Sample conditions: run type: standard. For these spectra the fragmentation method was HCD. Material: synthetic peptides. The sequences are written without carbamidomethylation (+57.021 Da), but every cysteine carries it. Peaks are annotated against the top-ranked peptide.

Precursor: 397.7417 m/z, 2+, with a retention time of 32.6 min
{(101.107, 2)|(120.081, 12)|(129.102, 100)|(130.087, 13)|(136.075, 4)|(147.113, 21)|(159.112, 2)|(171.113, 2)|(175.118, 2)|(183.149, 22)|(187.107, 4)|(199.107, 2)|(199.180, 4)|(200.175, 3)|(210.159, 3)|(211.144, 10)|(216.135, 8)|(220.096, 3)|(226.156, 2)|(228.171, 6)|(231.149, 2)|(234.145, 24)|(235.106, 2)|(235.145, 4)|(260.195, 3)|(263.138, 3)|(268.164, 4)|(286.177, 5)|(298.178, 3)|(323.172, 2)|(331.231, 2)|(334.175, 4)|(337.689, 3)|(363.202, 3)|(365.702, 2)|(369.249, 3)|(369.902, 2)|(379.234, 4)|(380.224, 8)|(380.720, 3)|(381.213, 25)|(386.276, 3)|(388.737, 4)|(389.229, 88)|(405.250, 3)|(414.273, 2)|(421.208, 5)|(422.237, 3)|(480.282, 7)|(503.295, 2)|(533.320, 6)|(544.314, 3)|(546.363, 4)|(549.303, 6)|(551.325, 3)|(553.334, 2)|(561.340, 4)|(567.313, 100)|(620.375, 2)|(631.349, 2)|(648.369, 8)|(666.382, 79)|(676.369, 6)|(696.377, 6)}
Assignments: y1 +K 147.11, y2 +S 234.15, y3 +F 381.21, y4 +V 480.28, y5 +S 567.31, y6 +V 666.38, b2 +KV 228.17, b4 +SV 414.27, b5 +F 561.34, b6 +S 648.37, y1-H2O 129.10, y1-NH3 130.09, y2-H2O 216.14, y3-H2O 363.20, y5-H2O 549.30, b2-H2O 210.16, b2-NH3 211.14, b3-NH3 298.18, b5-NH3 544.31, b6-NH3 631.35, a1 101.11, a2 200.18, a4 386.28, a6 620.38, p-H2O^2 388.74, p-NH3^2 389.23, int(VS-CO) 159.11, int(VS) 187.11, int(FS) 235.11, int(VSV-H2O) 268.16, int(VSV) 286.18, int(SVF) 334.18, int(SVFS) 421.21, imm(F) 120.08, y2 iso1 235.15
Proposed peptide: KVSVFSK
Certainty: secure, 99%
Competing matches: none in contention
Chemical formula: C37H63N9O10; Calculated mass: 793.4698 Da; Mass error: -1.2 ppm; Intensity explained: 84%; Bonds covered: 6 of 6; Measured neutral mass: 793.469 Da